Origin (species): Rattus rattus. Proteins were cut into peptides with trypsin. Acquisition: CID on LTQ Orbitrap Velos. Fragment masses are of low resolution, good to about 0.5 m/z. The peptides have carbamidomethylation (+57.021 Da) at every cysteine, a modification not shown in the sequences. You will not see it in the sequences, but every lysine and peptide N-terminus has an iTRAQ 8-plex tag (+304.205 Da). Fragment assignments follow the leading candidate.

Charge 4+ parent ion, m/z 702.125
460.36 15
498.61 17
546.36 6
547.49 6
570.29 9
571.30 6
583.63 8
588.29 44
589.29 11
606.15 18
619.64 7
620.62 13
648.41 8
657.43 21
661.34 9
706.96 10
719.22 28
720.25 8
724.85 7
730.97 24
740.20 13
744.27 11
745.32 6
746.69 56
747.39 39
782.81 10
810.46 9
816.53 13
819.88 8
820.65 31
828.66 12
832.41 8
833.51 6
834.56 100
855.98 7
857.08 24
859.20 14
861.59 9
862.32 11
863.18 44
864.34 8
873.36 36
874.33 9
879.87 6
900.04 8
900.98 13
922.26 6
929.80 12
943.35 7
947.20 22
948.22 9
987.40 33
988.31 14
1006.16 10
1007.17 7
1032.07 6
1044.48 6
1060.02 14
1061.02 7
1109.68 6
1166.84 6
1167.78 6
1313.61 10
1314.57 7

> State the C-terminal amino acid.
Arginine (R)

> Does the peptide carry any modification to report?
Yes, specifically oxidation on M11.

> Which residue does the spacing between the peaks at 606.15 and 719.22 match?
The gap amounts to 113.07; the matching residue is leucine or isoleucine (L/I) at residue mass 113.08.

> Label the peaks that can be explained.
| m/z | ion |
|---|---|
| 460.36 | y4+ |
| 588.29 | y5+ +Q |
| 744.27 | y7+ +GV |
| 859.20 | y8+ +D |
| 583.63 | y10++ +CM(+15.99) |
| 1313.61 | y11+ +F |
| 657.43 | y11++ |
| 873.36 | y12++ +K |
| 929.80 | y13++ +L |
| 987.40 | y14++ +D |
| 606.15 | b3+ +ADD |
| 719.22 | b4+ +I |
| 832.41 | b5+ +L |
| 947.20 | b6+ +D |
| 746.69 | b8++ +LK |
| 820.65 | b9++ +F |
| 1060.02 | b13++ |
| 1109.68 | b14++ +V |
| 570.29 | y5-H2O+ |
| 589.29 | y5+ M+1 |
| 720.25 | b4+ M+1 |
| 745.32 | y7+ M+1 |
| 948.22 | b6+ M+1 |
| 1314.57 | y11+ M+1 |

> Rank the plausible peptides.
1) ADDILDLKFCM(+15.99)DGVQTALR, probability 99%

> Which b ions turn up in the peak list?
b3, b4, b5, b6, b8, b9, b13 and b14.

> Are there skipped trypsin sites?
The enzyme failed to cut after K8, giving a count of 1.

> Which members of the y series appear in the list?
y4, y5, y7, y8, y10, y11, y12, y13 and y14.